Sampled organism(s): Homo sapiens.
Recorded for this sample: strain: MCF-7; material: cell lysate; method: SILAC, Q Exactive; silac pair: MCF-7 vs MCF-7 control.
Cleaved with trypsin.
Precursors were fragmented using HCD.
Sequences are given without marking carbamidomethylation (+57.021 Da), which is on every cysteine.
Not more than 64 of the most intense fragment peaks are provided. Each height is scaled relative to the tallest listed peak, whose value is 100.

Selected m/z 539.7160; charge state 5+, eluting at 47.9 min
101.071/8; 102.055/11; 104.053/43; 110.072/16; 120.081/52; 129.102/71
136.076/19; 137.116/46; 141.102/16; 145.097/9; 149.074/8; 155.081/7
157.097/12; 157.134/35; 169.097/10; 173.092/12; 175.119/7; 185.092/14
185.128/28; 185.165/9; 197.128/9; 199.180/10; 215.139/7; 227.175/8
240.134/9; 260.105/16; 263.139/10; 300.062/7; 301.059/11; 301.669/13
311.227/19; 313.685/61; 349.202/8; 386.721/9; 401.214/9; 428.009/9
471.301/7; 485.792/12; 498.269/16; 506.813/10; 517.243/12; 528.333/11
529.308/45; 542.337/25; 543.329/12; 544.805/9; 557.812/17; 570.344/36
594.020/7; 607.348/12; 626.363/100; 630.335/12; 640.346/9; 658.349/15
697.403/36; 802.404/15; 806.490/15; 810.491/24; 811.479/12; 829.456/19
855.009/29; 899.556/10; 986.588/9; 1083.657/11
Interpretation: MQKEITALAPSTMKIKIIAPPERK
Match confidence: strong
Other contenders: none
Chemical formula: C120H212N32O33S2 | Monoisotopic mass: 2693.5336 Da | Matched intensity: 46% | Backbone bonds with an ion: 11 of 23 | Neutral mass: 2693.544 Da | Order not shown by the fragments: M1-Q2, K3-E4, T6-A7, S11-I17, P21-K24
Fragment annotation:
| m/z | ion |
|---|---|
| 101.071 | immonium Q |
| 102.055 | immonium E |
| 104.053 | immonium M |
| 129.102 | y1-H2O |
| 260.105 | b2 |
| 313.685 | y5 2+ |
| 349.202 | y6 2+ |
| 517.243 | b4 |
| 529.308 | y4 |
| 570.344 | y15 3+ |
| 594.020 | y16 3+ |
| 626.363 | y5 |
| 630.335 | b5 |
| 697.403 | y6 |
| 802.404 | b7 |
| 806.490 | y14 2+ |
| 810.491 | y7 |
| 855.009 | y15 2+ |